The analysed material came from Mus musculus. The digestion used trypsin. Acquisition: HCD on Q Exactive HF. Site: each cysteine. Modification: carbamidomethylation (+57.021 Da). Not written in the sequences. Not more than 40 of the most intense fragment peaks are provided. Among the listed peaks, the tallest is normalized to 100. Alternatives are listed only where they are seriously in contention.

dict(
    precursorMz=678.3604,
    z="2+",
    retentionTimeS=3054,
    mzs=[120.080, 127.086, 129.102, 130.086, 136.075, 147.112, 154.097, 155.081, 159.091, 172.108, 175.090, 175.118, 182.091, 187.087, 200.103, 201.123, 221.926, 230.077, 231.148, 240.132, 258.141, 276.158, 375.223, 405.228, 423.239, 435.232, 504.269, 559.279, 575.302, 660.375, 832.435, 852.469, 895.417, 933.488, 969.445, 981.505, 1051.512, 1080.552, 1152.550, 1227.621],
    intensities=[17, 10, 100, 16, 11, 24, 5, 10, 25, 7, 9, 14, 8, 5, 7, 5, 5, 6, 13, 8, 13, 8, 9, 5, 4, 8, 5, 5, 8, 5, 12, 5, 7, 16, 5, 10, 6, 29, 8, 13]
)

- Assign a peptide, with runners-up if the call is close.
  KFFTGSLAEVEK [0.99]

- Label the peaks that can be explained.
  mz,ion
129.102,y1-H2O
147.112,y1
120.080,immonium F
933.488,y9
130.086,y1-NH3
258.141,y2-H2O
1227.621,y11
832.435,y8
981.505,b9
375.223,y3
276.158,y2
575.302,y5
504.269,y4
405.228,b3-H2O
852.469,b8
201.123,int. SL
423.239,b3